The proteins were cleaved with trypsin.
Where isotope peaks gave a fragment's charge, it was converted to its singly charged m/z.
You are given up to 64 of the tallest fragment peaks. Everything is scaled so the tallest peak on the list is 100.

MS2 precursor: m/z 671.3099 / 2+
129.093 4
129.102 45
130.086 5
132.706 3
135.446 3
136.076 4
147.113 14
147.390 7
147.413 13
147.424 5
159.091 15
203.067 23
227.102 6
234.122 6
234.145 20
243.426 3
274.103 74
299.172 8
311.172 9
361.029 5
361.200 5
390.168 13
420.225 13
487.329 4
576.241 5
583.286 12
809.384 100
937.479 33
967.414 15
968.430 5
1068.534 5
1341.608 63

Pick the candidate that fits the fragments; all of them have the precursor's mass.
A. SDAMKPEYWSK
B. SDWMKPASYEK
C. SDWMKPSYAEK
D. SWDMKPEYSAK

It's A: SDAMKPEYWSK. In terms of matched b and y ions, the counts are 8 for A, 2 for B, 2 for C and 1 for D.

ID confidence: 0.99
Marked peaks: [(129.102, "y1-H2O"), (130.086, "y1-NH3"), (136.076, "Y immonium"), (147.113, "y1"), (159.091, "W immonium"), (203.067, "b2"), (227.102, "int(PE)"), (234.145, "y2"), (274.103, "b3"), (390.168, "int(PEY)"), (420.225, "y3"), (583.286, "y4"), (809.384, "y6"), (937.479, "y7"), (1341.608, "p")]